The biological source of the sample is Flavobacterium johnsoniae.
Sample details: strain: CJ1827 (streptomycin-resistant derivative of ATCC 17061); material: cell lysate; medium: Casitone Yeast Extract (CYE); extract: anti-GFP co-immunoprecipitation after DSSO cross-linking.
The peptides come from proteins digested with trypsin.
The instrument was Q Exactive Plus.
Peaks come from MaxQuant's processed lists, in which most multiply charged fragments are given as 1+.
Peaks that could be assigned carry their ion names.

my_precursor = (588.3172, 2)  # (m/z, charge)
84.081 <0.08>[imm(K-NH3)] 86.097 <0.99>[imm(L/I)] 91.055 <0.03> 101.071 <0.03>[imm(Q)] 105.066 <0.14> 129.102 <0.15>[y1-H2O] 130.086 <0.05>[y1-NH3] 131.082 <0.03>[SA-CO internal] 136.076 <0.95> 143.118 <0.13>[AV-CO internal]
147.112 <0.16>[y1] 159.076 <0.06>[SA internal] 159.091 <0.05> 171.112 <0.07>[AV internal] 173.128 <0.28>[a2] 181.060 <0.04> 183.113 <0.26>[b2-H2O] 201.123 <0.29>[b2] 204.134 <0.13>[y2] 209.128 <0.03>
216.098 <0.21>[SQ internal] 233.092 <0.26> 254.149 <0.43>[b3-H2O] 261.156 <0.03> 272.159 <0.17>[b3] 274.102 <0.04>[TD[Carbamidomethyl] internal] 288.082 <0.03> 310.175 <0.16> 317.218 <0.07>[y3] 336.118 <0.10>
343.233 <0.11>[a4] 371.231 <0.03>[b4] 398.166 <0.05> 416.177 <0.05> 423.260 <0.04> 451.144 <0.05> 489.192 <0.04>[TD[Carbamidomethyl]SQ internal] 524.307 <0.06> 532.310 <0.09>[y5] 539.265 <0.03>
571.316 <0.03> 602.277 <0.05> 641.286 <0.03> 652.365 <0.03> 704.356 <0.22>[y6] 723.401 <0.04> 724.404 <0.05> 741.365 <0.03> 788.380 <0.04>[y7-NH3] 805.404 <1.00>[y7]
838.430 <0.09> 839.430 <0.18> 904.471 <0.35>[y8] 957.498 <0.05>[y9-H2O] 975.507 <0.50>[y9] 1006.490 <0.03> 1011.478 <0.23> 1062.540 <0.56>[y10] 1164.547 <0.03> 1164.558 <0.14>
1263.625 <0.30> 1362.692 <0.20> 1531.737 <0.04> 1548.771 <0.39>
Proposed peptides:
1. ISAVTD[Carbamidomethyl]SQLGK 90%
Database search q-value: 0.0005
Residues the ladder does not order: S7-Q8